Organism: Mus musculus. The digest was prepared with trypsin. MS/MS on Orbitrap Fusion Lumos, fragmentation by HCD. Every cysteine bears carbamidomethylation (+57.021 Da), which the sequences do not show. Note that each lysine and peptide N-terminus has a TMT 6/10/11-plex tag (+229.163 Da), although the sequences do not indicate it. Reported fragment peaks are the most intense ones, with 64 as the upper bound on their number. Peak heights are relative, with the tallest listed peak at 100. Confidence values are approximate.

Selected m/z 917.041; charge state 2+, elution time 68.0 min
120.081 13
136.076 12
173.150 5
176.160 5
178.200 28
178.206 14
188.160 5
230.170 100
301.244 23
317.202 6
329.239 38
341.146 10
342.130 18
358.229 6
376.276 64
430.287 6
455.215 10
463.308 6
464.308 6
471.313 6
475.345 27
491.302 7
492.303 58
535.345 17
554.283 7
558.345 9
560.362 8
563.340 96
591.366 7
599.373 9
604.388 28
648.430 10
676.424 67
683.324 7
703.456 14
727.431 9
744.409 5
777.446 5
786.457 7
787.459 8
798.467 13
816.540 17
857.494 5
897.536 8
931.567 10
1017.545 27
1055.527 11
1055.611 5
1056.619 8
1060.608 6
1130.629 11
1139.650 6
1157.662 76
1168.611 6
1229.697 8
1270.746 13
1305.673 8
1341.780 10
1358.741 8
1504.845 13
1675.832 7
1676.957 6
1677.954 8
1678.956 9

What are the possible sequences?
VYALPEDLVEVK (prob. 99%)

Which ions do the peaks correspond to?
136.076 imm Y
230.170 tag ion
301.244 a1
329.239 b1
342.130 PED internal
376.276 y1
455.215 LPED internal
464.308 a2
475.345 y2
492.303 b2
535.345 a3
554.283 PEDLV internal
563.340 b3
604.388 y3
648.430 a4
676.424 b4
683.324 PEDLVE internal
703.456 y4
744.409 y11-17^2
816.540 y5
931.567 y6
1017.545 b7
1060.608 y7
1130.629 b8
1139.650 y8-18
1157.662 y8
1229.697 b9
1270.746 y9
1341.780 y10
1358.741 b10
1504.845 y11

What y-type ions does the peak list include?
y1, y2, y3, y4, y5, y6, y7, y8, y9, y10 and y11.

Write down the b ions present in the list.
b1, b2, b3, b4, b7, b8, b9 and b10.